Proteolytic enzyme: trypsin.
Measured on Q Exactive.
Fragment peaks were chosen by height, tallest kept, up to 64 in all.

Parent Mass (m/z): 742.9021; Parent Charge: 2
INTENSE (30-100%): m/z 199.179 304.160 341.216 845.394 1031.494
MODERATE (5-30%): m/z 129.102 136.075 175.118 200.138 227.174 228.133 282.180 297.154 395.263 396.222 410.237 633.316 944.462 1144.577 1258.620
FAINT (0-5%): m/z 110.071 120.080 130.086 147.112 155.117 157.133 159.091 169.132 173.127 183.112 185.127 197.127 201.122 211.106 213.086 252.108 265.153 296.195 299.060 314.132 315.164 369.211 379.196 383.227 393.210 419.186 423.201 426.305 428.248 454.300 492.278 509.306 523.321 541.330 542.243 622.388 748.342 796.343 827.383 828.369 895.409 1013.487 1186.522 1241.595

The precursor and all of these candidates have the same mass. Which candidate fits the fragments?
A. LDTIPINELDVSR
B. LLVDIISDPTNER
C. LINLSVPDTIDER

Choice C (LINLSVPDTIDER). The matched b and y ions number 1 for A, 4 for B and 15 for C.

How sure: 99%
Marked peaks: y1 = 175.118 | y2 = 304.160 | y3 = 419.186 | y5 = 633.316 | y6 = 748.342 | y7 = 845.394 | y7^2+ = 423.201 | y8 = 944.462 | y9 = 1031.494 | y10 = 1144.577 | y11 = 1258.620 | b2 = 227.174 | b3 = 341.216 | b4 = 454.300 | b5 = 541.330 | y7-H2O = 827.383 | y7-NH3 = 828.369 | y9-H2O = 1013.487 | y11-NH3 = 1241.595 | b5-H2O = 523.321 | b6-H2O = 622.388 | a2 = 199.179 | a4 = 426.305 | int(VP-CO) = 169.132 | int(LS-CO) = 173.127 | int(LS-H2O) = 183.112 | int(VP) = 197.127 | int(IN-CO) = 200.138 | int(LS) = 201.122 | int(PD) = 213.086 | int(IN) = 228.133 | int(NLS-H2O) = 297.154 | int(PDT) = 314.132 | int(NLS) = 315.164 | int(INLS) = 428.248 | int(PDTID) = 542.243